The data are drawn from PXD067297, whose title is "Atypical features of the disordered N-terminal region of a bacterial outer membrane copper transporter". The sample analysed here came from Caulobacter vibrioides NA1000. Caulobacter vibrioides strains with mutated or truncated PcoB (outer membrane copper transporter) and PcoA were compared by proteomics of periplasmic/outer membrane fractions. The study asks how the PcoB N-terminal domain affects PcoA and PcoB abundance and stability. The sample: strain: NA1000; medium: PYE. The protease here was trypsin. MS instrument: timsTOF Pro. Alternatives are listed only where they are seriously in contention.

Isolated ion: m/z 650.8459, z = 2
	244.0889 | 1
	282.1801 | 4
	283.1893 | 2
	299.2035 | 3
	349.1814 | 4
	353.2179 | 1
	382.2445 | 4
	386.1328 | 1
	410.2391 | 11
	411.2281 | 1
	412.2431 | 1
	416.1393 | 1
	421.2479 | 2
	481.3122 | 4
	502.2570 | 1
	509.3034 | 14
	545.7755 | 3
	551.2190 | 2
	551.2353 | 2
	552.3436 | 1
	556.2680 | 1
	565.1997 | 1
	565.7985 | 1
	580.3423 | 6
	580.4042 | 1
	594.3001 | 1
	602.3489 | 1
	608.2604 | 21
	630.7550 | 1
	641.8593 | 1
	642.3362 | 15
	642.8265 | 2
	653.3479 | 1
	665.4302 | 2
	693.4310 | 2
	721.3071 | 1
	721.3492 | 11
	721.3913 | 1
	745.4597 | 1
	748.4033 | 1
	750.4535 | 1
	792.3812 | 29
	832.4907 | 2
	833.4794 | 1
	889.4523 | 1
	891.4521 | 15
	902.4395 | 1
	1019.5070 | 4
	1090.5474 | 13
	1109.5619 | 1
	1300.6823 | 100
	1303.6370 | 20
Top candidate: PLAQVALGSDSSR
Probability correct: 99%
Modifications: none | Monoisotopic mass: 1299.6783 Da | Precursor mass error: -0.8 ppm | Share of listed intensity explained: 81% | Cleavages seen: 8 of 12 | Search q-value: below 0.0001 | Source protein: LPS-assembly protein LptD (lptD, A0A0H3CA88) | Residues: 558-570 | Precursor neutral mass: 1299.677 Da | Cleavage: one end was not made by the enzyme | Order not fixed by the main ion series: P1-L2, S9-D10, S11-R13
Ions assigned: 282.1801 [b3] | 349.1814 [y3] | 382.2445 [a4] | 410.2391 [b4] | 481.3122 [a5] | 509.3034 [b5] | 545.7755 [y11++] | 551.2353 [y5] | 580.3423 [b6] | 608.2604 [y6] | 642.3362 [parent-NH3++] | 665.4302 [a7] | 693.4310 [b7] | 721.3492 [y7] | 750.4535 [b8] | 792.3812 [y8] | 891.4521 [y9] | 1019.5070 [y10] | 1090.5474 [y11] | 1300.6823 [parent]